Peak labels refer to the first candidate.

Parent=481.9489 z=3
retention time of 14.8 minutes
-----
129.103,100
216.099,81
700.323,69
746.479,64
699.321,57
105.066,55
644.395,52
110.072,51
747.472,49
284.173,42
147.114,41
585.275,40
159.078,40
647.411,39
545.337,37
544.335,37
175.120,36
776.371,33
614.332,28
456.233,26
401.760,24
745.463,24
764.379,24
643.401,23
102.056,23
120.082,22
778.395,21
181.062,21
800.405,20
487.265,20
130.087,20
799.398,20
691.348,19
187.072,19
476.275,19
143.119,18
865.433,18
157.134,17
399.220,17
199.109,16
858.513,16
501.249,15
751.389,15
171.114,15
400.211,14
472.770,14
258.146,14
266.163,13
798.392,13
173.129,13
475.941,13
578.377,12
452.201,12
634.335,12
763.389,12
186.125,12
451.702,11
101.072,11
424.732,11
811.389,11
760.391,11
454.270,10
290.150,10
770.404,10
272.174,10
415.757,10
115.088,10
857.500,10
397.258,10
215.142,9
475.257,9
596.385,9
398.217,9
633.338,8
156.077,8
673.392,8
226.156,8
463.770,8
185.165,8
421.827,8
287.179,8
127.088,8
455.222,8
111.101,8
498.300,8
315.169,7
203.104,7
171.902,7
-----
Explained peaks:
* 110.072 = Imm-H
* 175.120 = y1
* 415.757 = b7 2+
* 424.732 = y6 2+
* 475.257 = y7 2+
* 475.941 = p-H2O 3+
* 476.275 = p-NH3 3+
* 501.249 = y3
* 578.377 = b5-H2O
* 596.385 = b5
* 614.332 = y4
* 751.389 = y5
Candidates, best first:
1. KRPLTPHLYYR | highly likely
Modifications: none
Calculated monoisotopic mass: 1442.8147 Da
Mass error: +7.1 ppm
Share of listed intensity explained: 12%
Cleavages seen: 6 of 10
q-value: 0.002
From protein: Radical SAM protein (C3Y92_18835, A0A4P6HPF7)
Protein positions: 3-13
Neutral mass: 1442.825 Da
Stretches of unproven order: K1-L4
Apparently also in the isolation window: RQNGENVVFIHK, charge 3, m/z 480.93; its peaks: y1 147.114, y2 284.173, y3 397.258, b4 456.233, b5 585.275, y5 643.401, b6 699.321, b7 798.392

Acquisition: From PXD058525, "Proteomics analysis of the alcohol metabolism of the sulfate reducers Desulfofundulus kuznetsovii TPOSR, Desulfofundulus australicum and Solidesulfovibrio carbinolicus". Experimental condition: material: cells; genotype: wild type; treatment: electron donor: methanol; dose: 20 mM; medium: sulfate basal medium with cobalt and vitamin B12; time: mid-exponential phase. Digestion enzyme: trypsin. Acquisition details: instrument Orbitrap Exploris 480, fragmentation HCD.